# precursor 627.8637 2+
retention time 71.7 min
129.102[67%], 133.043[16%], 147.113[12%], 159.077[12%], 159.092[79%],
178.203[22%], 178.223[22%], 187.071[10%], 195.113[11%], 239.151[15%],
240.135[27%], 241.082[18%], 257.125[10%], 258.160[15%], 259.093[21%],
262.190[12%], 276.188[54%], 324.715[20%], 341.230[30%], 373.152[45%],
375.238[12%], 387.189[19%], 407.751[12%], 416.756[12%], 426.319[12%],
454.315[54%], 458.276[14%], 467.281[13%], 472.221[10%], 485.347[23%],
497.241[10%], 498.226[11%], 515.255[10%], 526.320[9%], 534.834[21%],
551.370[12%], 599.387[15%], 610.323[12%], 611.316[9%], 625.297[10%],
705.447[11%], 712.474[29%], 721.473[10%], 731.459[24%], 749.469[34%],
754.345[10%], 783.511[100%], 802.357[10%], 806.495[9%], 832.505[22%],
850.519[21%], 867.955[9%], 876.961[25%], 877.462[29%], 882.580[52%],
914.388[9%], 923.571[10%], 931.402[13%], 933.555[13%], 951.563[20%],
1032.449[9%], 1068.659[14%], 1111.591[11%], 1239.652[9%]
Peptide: GEWVALNPLKK 0.99
Mass error: -0.3 ppm
Explained intensity: 38%
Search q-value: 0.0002
Neutral mass: 1253.713 Da
Residues whose order the peaks leave open: G1-E2, P8-K10
Fragment ions: [(147.113, "y(1)"), (485.347, "y(4)"), (599.387, "y(5)"), (712.474, "y(6)"), (783.511, "y(7)"), (882.580, "y(8)"), (1068.659, "y(9)"), (534.834, "y(9)^2"), (187.071, "b(2)"), (373.152, "b(3)"), (472.221, "b(4)"), (129.102, "y(1)-18"), (526.320, "y(9)-17^2"), (159.077, "a(2)"), (159.092, "imm W")]

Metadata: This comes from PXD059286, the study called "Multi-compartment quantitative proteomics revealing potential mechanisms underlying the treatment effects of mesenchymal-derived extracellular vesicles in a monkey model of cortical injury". The sample was taken from Macaca mulatta. The sample: material: depleted plasma; health: cortical injury of primary motor cortex; time: 14 days after injury (before second infusion). Proteolysis was carried out with trypsin. Instrument: Orbitrap Fusion Lumos (fragmentation by HCD).